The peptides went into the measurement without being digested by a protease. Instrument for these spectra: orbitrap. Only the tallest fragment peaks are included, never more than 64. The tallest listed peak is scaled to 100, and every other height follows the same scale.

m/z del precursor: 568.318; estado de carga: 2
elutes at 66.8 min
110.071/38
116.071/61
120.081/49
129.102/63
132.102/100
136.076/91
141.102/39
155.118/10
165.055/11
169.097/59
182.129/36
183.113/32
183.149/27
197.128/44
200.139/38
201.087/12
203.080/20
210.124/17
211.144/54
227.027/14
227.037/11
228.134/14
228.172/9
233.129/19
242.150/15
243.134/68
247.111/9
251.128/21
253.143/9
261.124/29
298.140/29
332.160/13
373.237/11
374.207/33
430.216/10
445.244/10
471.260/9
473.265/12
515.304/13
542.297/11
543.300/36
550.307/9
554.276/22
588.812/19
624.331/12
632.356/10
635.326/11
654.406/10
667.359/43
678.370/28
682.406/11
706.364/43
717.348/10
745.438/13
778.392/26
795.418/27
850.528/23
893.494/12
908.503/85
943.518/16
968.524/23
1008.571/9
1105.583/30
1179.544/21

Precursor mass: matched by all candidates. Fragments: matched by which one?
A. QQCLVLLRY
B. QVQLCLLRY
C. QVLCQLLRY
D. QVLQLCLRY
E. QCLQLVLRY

Select D (QVLQLCLRY). The matched b and y ions number 0 for A, 3 for B, 3 for C, 5 for D and 0 for E.

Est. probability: 99%
Interpreted peaks:
  136.076 immonium Y
  908.503 y7
  667.359 y5
  200.139 a2
  795.418 y6
  778.392 y6-NH3
  554.276 y4
  210.124 b2-H2O
  228.134 b2